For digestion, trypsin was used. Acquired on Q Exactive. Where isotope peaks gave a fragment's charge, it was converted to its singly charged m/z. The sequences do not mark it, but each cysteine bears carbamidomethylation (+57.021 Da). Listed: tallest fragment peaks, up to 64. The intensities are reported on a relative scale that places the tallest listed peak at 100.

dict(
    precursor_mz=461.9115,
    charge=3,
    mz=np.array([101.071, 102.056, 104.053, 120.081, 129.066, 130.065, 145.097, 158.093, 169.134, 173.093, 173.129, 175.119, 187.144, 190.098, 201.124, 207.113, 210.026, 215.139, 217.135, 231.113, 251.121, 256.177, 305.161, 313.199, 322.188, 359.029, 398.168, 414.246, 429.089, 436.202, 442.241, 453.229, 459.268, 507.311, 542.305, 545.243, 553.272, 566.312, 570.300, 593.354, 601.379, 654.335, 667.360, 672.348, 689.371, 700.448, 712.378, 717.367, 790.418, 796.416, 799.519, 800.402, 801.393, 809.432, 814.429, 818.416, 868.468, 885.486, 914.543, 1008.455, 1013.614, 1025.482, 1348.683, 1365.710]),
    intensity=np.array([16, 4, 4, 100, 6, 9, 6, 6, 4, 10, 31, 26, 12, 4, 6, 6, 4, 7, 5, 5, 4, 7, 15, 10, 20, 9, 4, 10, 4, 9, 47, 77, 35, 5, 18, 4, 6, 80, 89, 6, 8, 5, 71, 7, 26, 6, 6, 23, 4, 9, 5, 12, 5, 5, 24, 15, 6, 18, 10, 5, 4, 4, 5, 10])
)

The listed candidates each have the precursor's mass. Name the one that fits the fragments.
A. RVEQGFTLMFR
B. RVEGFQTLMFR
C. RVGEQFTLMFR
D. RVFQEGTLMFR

(C)

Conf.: firm
Assigned peaks: 175.119 is y1; 322.188 is y2; 453.229 is y3; 566.312 is y4; 667.360 is y5; 814.429 is y6; 256.177 is b2; 313.199 is b3; 442.241 is b4; 570.300 is b5; 717.367 is b6; 818.416 is b7; 158.093 is y1-NH3; 305.161 is y2-NH3; 436.202 is y3-NH3; 796.416 is y6-H2O; 120.081 is b2-NH3++; 553.272 is b5-NH3; 800.402 is b7-H2O; 801.393 is b7-NH3; 414.246 is a4; 542.305 is a5; 689.371 is a6; 790.418 is a7; 187.144 is int. TL-CO; 215.139 is int. TL; 101.071 is immonium Q; 102.056 is immonium E; 104.053 is immonium M